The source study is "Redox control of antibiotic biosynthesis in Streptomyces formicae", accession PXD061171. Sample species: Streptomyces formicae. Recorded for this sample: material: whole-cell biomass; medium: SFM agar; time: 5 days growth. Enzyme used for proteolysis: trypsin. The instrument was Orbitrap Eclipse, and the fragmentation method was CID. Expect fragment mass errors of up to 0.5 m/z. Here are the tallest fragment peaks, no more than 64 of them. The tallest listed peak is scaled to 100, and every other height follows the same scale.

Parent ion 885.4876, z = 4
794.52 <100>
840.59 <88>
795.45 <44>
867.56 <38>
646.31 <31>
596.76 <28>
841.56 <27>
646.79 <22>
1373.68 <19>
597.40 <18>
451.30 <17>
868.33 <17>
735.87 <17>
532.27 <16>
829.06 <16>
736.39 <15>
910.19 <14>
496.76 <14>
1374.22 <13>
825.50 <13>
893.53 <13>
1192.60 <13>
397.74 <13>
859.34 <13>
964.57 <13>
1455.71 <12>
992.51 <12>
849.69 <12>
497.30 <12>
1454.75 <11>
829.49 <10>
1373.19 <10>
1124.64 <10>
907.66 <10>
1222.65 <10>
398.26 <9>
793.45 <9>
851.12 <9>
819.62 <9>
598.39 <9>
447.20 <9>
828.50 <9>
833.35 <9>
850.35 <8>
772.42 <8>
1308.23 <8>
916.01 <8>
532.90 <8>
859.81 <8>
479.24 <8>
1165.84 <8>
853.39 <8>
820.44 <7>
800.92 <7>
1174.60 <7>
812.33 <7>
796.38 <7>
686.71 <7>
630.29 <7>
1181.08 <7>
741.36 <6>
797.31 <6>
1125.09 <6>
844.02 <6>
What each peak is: y1 = 451.30; y2 = 598.39; y4 = 794.52; y5 = 907.66; y13^2+ = 825.50; y19^2+ = 1124.64; b6 = 893.53; b7 = 992.51; b9 = 1192.60; b10^2+ = 646.31; b14^2+ = 853.39; b15^2+ = 910.19; b9-H2O = 1174.60; y4^2+ or b5^2+ = 397.74; y6 or a7 = 964.57; b25^2+ or y24^2+ = 1373.19; y4 13C = 795.45
Proposed sequence: [TMTpro]-AGDMDVVAEVDGELIAEVLATATGIPVFK[TMTpro]
P(correct): 90%
Close rivals: none in contention
Mods: a TMTpro tag on the N-terminus and a TMTpro tag on K29 | Formula: C146[13C]14H262N32[15N]4O50S | Calculated monoisotopic mass: 3537.9137 Da | Precursor mass error: +2.1 ppm | Explained intensity: 35% | Bonds covered: 11 of 28 | Order taken from the database: A1-V6, A8-E9, D11-L14, E17-G24, P26-V27